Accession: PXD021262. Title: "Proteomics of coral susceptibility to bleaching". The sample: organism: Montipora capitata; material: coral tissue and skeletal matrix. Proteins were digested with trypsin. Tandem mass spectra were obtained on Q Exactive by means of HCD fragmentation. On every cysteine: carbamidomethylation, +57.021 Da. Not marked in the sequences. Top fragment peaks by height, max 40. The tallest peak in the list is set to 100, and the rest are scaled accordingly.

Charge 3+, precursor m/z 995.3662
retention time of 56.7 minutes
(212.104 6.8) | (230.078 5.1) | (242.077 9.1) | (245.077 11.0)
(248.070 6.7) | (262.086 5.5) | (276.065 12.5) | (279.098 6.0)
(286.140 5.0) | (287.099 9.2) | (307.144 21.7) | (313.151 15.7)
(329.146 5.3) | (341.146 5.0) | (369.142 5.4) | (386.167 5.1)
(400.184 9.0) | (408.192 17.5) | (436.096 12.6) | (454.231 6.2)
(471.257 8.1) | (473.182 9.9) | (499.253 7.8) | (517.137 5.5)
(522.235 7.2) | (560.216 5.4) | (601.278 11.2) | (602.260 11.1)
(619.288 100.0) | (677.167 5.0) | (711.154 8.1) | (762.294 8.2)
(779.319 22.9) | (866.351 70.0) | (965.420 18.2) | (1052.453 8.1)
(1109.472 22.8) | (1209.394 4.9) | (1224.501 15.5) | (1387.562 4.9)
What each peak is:
int. PN: 212.104
int. ND: 230.078
int. DE: 245.077
int. SC: 248.070
int. TC: 262.086
int. CD: 276.065
int. YD: 279.098
int. DGL: 286.140
int. NDG: 287.099
y(2): 307.144
int. PNT: 313.151
b(3): 329.146
b(4)-NH3: 369.142
b(4): 386.167
int. NDGL: 400.184
y(3): 408.192
int. CDC: 436.096
a(5): 471.257
int. CPNT: 473.182
b(5): 499.253
y(4): 522.235
y(5)-H2O: 601.278
y(5)-NH3: 602.260
y(5): 619.288
y(6)-NH3: 762.294
y(6): 779.319
y(7): 866.351
y(8): 965.420
y(9): 1052.453
y(10): 1109.472
b(10): 1209.394
y(11): 1224.501
y(12): 1387.562
Best match: VNDGLCDCCDGSDEYDGSVSCPNTCK
Assignment confidence: 0.99
Modified residues: only the fixed ones
Molecular formula: C113H174N34O51S5
Precursor mass error: +3.2 ppm
Intensity explained: 92%
Bond coverage: 15 of 25
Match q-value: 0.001
Precursor neutral mass: 2983.077 Da
Order not shown by the fragments: V1-D3, C6-D10, G11-E14, C25-K26